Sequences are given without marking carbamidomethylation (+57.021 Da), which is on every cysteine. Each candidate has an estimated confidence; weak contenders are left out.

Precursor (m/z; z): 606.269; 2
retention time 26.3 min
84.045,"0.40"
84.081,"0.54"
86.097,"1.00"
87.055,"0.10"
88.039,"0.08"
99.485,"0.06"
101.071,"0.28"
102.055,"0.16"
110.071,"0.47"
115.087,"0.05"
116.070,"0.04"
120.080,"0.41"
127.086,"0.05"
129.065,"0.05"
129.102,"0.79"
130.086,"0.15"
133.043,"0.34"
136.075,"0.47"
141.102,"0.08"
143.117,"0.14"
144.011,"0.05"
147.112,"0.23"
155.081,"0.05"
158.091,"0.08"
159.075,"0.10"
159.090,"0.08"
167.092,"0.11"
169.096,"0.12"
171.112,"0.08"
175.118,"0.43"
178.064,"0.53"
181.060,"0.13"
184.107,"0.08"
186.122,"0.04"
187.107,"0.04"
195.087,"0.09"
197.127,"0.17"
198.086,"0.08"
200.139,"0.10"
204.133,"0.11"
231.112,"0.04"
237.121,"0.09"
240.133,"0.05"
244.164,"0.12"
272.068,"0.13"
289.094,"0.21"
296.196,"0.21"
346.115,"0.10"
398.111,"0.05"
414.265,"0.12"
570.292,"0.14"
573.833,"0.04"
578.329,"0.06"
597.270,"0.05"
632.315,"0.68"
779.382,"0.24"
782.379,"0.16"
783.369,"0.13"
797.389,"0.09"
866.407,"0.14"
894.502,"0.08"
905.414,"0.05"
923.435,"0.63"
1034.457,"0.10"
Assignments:
175.118	y1
632.315	y5
779.382	y6
866.407	y7
923.435	y8
289.094	b2
346.115	b3
158.091	y1-17
1034.457	y9-17
272.068	b2-17
133.043	a1
84.045	Q-17 immonium
101.071	Q immonium
120.080	F immonium
Best match: CQGSFPTCVR
How sure: almost certain, 99%
Modifications: only the fixed ones; Formula: C49H78N16O16S2; Matched intensity: 35%; Bonds covered: 5 of 9; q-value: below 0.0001; Source protein: Replication protein A subunit (PTTT1_LOCUS14788, A0A8J9TIH4); Location: 381-390; Taxon: Phaeodactylum tricornutum; Observed mass: 1210.523 Da; Stretches of unproven order: C1-Q2, P6-V9

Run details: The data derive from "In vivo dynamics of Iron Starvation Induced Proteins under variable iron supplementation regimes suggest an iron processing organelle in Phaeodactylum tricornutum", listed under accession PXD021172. The sample material stems from Phaeodactylum tricornutum. Conditions of this sample: material: cells. The digest was prepared with trypsin. Instrument = Q Exactive Plus.